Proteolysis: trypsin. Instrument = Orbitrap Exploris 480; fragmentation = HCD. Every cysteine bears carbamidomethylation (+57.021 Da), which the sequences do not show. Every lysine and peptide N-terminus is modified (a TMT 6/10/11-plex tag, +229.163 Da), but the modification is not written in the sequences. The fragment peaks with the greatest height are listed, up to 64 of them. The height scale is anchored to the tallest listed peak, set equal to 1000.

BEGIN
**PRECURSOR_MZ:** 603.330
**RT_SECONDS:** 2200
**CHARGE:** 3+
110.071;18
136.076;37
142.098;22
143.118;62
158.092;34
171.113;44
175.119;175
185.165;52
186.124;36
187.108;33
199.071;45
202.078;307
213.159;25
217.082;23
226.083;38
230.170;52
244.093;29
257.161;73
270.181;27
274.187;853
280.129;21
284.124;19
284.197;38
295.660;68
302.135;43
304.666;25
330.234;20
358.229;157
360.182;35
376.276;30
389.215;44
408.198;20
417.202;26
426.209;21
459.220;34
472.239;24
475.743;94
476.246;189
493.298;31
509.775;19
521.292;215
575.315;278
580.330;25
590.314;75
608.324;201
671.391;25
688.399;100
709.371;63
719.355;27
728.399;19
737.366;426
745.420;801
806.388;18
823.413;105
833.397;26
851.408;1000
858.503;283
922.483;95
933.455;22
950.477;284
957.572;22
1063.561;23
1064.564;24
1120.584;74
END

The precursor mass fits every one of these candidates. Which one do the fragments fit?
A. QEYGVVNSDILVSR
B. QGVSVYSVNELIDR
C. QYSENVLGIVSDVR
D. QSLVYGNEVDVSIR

C; QYSENVLGIVSDVR.

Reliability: 99%
Fragment assignments: 851.41 b5, 274.19 y2, 745.42 y7, 737.37 b4, 950.48 b6, 858.50 y8, 575.32 y5, 521.29 b2, 608.32 b3, 476.25 y4, 175.12 y1, 358.23 b1, 823.41 a5, 688.40 y6, 922.48 a6, 590.31 b3-H2O, 1120.58 b8, 257.16 y2-NH3, 709.37 a4, 143.12 internal LG-CO, 230.17 cleaved tag, 185.17 internal VL-CO, 199.07 internal SE-H2O, 389.22 y3, 171.11 internal LG, 302.14 internal VSD, 226.08 internal EN-H2O, 284.20 internal LGI, 136.08 imm. Y, 158.09 y1-NH3, 459.22 y4-NH3, 187.11 internal VS, 493.30 a2, 244.09 internal EN, 719.36 b4-H2O, 270.18 internal VLG, 833.40 b5-H2O, 580.33 a3, 213.16 internal VL, 1064.56 b7 iso1, 217.08 internal SE, 1063.56 b7, 957.57 y9, 933.46 b6-NH3, 330.23 a1, 284.12 internal VSD-H2O, 728.40 y7-NH3